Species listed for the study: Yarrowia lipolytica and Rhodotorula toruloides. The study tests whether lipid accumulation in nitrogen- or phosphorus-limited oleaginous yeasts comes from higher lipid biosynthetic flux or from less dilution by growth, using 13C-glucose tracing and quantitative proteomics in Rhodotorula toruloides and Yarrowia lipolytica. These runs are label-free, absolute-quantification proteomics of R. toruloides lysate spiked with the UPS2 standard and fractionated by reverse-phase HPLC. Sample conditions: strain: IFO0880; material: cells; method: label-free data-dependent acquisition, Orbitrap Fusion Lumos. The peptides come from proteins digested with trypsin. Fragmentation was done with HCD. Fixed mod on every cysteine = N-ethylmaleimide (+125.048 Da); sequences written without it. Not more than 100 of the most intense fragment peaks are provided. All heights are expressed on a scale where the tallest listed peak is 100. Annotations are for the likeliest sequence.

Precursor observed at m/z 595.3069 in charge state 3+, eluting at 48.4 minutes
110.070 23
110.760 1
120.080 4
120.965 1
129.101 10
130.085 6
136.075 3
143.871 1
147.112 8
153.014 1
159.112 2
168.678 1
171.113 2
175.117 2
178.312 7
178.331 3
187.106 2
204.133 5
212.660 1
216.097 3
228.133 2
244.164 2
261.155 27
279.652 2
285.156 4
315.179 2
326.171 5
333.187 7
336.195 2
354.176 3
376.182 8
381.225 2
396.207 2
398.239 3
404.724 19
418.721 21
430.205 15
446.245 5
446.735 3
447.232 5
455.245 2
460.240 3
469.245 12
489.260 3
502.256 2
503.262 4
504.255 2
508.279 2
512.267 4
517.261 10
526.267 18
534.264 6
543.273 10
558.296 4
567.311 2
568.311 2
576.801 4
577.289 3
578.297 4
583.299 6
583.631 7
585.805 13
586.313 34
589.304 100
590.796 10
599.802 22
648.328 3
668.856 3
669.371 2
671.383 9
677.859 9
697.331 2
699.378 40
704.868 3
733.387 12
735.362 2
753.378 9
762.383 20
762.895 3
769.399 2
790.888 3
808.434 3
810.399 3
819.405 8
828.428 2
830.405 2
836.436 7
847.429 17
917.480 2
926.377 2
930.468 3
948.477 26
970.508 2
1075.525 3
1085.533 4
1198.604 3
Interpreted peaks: y(1)+ +K 147.112; y(2)+ +G 204.133; y(3)+ +G 261.155; y(4)+ +D 376.182; y(5)+ +L 489.260; y(6)+ +P 586.313; y(7)+ +F 733.387; y(8)+ +N 847.429; y(9)+ +T 948.477; y(10)+ +H 1085.533; y(10)++ 543.273; y(13)++ +GVL 677.859; b(3)+ +ASR 315.179; b(4)+ +N[+0.9840] 430.205; b(7)+ +GVL 699.378; b(8)+ +H 836.436; b(8)++ 418.721; b(9)++ +T 469.245; b(10)++ +N 526.267; b(11)+ +F 1198.604; b(11)++ 599.802; b(12)++ +P 648.328; b(13)++ +L 704.868; b(14)++ +D 762.383; b(15)++ +G 790.888; b(16)++ +G 819.405; y(1)-H2O+ 129.101; y(1)-NH3+ 130.085; y(2)-NH3+ 187.106; y(6)-H2O+ 568.311; y(8)-NH3+ 830.405; y(9)-H2O+ 930.468; y(10)-H2O++ 534.264; y(13)-H2O++ 668.856; b(9)-H2O++ 460.240; b(10)-H2O++ 517.261; b(11)-H2O++ 590.796; b(14)-H2O++ 753.378; b(16)-H2O++ 810.399; a(7)+ 671.383; parent-H2O+++ 589.304; internal TN 216.097; internal PLD 326.171; imm H 110.070; imm F 120.080
Peptide candidates: {"ASRN[+0.9840]GVLHTNFPLDGGK": 0.99}
Modifications: deamidation on N4 | Molecular formula: C77H122N24O25 | Mass error: -1.4 ppm | Share of listed intensity explained: 77% | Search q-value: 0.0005 | Measured neutral mass: 1782.899 Da